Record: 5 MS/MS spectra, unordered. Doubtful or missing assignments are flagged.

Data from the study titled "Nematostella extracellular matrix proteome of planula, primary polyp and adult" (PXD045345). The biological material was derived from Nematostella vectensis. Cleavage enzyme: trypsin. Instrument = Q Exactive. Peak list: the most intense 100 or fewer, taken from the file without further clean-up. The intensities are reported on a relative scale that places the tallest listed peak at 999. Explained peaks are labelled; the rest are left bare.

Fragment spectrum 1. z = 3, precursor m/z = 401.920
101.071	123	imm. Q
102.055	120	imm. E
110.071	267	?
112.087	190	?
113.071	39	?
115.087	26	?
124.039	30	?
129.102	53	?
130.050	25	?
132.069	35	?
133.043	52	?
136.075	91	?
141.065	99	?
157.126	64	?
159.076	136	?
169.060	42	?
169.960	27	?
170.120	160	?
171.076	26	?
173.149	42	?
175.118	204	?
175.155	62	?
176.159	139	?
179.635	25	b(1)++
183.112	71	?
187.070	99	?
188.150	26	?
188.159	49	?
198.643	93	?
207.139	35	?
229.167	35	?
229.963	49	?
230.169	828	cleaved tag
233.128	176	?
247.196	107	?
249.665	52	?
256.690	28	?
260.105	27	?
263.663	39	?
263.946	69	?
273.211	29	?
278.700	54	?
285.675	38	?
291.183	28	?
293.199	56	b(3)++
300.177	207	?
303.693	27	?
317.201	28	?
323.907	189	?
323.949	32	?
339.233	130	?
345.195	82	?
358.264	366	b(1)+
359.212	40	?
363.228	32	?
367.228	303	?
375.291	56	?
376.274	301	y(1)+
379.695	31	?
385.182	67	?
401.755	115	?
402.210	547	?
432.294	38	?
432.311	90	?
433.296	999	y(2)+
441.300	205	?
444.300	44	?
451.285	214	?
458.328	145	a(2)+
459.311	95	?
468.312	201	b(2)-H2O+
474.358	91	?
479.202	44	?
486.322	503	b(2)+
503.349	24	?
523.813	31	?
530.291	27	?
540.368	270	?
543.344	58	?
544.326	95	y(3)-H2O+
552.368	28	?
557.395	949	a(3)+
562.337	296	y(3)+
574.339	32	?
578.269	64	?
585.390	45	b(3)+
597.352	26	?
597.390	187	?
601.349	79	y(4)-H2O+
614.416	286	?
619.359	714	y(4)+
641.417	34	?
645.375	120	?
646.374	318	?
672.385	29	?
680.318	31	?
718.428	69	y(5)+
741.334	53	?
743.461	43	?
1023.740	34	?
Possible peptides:
1. [TMT6plex]-KQVGEGK[TMT6plex] (confidence 40%)
2. K[TMT6plex]QVGEGK[TMT6plex] (confidence 35%)

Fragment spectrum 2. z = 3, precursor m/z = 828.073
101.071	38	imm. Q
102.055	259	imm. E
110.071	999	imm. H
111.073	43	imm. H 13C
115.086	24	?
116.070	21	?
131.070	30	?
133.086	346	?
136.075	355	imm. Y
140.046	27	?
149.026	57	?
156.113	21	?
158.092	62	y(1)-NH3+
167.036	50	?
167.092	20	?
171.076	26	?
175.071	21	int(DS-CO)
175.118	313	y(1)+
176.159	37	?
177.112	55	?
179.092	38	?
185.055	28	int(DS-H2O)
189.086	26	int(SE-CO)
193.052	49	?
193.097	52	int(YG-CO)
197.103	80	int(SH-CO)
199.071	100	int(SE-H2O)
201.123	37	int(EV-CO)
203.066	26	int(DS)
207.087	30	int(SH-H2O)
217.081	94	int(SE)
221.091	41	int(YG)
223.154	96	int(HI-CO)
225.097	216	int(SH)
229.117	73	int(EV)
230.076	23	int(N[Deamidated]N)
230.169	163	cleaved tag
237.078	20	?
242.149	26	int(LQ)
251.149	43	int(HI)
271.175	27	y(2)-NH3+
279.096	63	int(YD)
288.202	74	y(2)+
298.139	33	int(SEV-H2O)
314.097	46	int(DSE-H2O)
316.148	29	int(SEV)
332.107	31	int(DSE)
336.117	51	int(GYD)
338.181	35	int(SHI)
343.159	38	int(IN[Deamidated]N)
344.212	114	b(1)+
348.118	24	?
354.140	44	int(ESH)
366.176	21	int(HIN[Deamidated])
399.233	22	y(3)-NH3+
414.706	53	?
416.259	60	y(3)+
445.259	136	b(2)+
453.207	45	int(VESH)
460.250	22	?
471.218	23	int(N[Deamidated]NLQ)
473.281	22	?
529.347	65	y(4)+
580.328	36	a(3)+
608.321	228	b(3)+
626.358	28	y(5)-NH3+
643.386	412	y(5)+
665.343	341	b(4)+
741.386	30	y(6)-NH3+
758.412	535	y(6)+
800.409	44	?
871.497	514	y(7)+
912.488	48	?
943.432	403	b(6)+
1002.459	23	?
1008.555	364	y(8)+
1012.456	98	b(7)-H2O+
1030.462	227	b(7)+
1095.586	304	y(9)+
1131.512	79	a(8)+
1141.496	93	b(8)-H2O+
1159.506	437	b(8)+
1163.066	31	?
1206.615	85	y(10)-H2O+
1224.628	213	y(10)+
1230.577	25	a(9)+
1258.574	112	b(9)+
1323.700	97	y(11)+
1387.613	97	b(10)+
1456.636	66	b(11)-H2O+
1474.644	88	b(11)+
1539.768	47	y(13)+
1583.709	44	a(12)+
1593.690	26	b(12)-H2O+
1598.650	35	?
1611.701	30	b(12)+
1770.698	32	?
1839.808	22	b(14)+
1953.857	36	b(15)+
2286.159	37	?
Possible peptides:
1. [TMT6plex]-NTYGYDSEVESHIN[Deamidated]NLQIR (confidence 99%)
Theoretical neutral mass: 2481.1975 Da

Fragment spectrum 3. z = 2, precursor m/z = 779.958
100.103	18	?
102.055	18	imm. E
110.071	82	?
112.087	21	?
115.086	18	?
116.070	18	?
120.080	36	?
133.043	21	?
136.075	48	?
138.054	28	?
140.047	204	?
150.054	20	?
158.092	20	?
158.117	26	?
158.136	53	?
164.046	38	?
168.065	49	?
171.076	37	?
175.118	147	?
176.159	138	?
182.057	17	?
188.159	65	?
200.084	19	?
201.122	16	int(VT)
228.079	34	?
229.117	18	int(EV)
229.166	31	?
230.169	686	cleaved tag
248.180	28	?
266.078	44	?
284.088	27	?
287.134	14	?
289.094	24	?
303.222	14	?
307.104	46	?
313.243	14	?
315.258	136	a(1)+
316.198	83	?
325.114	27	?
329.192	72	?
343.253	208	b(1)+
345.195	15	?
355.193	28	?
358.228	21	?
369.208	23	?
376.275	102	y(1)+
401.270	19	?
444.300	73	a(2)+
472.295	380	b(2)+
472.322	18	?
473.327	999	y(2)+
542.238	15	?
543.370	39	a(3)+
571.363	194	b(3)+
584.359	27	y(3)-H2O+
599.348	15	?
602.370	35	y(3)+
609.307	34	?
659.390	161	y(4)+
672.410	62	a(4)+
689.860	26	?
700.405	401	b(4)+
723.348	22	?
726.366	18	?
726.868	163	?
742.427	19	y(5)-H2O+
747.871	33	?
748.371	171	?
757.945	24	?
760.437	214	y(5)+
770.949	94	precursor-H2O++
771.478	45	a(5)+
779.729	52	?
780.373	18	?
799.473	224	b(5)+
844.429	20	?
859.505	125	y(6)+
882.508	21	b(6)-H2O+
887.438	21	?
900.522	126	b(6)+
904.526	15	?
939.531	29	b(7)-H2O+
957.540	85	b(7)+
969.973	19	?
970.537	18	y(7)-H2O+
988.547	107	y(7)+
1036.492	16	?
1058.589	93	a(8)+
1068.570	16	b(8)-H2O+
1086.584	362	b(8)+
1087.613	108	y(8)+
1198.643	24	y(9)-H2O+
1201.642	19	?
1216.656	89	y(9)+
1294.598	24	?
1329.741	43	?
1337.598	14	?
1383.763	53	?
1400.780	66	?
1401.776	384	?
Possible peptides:
1. [TMT6plex]-LEVEVTGEPK[TMT6plex] (confidence 99%)
Theoretical neutral mass: 1557.9020 Da

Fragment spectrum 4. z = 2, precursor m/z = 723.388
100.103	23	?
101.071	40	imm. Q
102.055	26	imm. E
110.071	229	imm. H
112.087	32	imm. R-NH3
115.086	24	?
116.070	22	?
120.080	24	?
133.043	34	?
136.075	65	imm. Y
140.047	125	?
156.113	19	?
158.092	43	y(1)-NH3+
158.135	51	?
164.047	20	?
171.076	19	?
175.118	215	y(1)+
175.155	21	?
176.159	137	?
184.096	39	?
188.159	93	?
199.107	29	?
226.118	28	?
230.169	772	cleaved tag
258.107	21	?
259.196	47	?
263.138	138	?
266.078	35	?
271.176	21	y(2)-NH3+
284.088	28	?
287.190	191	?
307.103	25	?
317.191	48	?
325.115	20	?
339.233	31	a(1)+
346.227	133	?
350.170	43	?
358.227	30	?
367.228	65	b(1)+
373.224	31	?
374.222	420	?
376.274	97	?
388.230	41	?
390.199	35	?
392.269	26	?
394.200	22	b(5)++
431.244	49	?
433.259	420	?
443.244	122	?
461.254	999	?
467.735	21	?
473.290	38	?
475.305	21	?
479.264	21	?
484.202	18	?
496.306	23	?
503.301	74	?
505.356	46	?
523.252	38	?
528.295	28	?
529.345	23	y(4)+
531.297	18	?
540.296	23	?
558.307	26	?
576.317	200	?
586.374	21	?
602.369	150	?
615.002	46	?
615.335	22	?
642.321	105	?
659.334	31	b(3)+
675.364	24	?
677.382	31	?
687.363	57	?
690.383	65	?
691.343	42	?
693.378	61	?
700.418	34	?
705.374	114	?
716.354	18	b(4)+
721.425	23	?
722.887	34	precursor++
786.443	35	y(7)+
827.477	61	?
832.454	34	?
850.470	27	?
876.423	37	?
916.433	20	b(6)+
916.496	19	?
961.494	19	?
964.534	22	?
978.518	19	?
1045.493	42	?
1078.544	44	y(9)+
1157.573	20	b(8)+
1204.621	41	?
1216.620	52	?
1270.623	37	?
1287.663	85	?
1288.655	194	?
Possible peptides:
1. [TMT6plex]-HYEGAEQILR selected as M+1 (confidence 75%)

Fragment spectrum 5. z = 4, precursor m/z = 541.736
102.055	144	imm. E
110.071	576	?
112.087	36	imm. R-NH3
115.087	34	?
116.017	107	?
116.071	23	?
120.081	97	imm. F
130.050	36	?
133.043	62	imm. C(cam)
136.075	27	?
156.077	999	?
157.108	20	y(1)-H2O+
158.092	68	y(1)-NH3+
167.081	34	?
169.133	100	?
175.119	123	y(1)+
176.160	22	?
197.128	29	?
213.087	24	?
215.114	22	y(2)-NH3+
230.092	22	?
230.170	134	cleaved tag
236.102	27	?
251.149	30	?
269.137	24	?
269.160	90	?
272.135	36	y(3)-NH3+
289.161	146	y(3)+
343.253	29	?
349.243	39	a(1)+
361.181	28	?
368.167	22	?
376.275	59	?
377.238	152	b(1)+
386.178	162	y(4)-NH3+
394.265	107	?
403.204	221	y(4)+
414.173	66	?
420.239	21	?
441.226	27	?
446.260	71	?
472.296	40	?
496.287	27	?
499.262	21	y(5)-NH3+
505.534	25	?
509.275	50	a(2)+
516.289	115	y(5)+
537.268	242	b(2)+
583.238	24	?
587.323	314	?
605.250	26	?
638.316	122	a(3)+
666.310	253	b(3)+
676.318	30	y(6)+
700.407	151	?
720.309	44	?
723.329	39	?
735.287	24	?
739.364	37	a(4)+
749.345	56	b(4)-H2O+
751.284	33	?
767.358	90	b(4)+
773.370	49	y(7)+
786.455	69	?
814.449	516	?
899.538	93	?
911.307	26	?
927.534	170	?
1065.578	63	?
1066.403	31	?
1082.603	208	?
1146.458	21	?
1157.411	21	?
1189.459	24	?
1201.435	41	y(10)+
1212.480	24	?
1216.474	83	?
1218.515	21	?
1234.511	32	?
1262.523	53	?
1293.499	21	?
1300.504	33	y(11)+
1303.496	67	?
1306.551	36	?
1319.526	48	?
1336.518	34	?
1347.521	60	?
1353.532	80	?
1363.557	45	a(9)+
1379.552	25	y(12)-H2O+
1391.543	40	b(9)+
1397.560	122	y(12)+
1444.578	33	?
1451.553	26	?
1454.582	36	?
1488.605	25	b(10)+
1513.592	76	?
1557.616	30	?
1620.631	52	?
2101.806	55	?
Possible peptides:
1. [TMT6plex]-FC[Carbamidomethyl]ETPVC[Carbamidomethyl]TEPC[Carbamidomethyl]LNGGR, carrying a potassium ion in place of a proton (+37.956 Da) at an undetermined site (confidence 90%)